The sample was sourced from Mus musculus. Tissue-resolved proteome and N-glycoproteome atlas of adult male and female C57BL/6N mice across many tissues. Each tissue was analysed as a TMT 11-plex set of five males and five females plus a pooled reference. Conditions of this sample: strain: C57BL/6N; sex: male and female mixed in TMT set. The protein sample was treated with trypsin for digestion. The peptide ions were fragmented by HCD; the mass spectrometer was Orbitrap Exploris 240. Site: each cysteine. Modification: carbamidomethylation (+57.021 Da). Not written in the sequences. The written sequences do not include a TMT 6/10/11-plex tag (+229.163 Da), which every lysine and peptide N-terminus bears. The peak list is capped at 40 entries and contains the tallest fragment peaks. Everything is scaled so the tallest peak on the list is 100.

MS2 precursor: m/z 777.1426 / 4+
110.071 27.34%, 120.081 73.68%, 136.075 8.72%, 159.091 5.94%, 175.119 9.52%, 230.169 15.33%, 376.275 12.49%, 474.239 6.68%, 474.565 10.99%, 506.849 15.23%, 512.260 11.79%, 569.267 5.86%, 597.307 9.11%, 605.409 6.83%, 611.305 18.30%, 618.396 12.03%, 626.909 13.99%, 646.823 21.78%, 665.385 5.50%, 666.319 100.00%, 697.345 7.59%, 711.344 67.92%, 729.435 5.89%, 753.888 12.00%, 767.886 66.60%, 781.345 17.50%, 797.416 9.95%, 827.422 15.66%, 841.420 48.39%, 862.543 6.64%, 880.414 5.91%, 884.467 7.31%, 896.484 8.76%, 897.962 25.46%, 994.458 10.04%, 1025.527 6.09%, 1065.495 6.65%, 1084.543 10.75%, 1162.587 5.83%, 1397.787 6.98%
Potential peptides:
1. MWISHAEHAELFLVFANVDPSSGYR: confident, 99%
Modified residues: only the fixed ones | Error: +1.0 ppm | Share of listed intensity explained: 77% | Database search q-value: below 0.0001 | Protein match: Short/branched chain specific acyl-CoA dehydrogenase, mitochondrial (Acadsb, Q9DBL1) | Residues: 206-230 | Residues whose order the peaks leave open: M1-H5, A6-E7, V14-F15, S21-Y24
Explained peaks: imm H at 110.07, imm F at 120.08, imm Y at 136.08, imm W at 159.09, y1 at 175.12, cleaved tag at 230.17, b10+++ at 474.57, b11+++ at 512.26, y5 at 569.27, b8++ at 611.31, b9++ at 646.82, y6 at 666.32, b10++ at 711.34, b11++ at 767.89, y7 at 781.35, b12++ at 841.42, y8 at 880.41, b5 at 884.47, b13++ at 897.96, y9 at 994.46, y10 at 1065.50, b7 at 1084.54